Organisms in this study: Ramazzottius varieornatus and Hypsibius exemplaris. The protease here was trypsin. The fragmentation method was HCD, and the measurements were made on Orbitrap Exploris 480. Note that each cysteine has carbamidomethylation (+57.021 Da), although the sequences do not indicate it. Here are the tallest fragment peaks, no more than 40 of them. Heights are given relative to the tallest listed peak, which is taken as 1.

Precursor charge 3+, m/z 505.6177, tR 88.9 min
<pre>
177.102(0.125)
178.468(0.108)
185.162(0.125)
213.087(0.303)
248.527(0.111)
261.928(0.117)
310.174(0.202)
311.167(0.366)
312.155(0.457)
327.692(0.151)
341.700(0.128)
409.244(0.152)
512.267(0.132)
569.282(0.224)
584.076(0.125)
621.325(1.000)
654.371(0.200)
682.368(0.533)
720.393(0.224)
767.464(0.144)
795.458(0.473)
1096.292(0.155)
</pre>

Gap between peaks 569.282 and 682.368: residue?
Here the gap is 113.086, a match for leucine or isoleucine (L/I) with its residue mass of 113.084.

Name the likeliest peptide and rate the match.
GFGHIGILVPDVYK - 99%

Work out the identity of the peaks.
a2 at 177.102 | PD internal at 213.087 | y2 at 310.174 | y5++ at 311.167 | VPD internal at 312.155 | y3 at 409.244 | b5 at 512.267 | b6 at 569.282 | y5 at 621.325 | a7 at 654.371 | b7 at 682.368 | y6 at 720.393 | b8 at 795.458

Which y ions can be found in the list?
y2, y3, y5 and y6.

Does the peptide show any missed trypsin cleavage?
Missed sites: 0.

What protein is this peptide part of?
Lactoylglutathione lyase (RvY_14308, A0A1D1VQW6, Ramazzottius varieornatus), residues 116 to 129.

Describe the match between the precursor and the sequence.
Theoretical m/z = 505.6170, thus error = +1.3 ppm.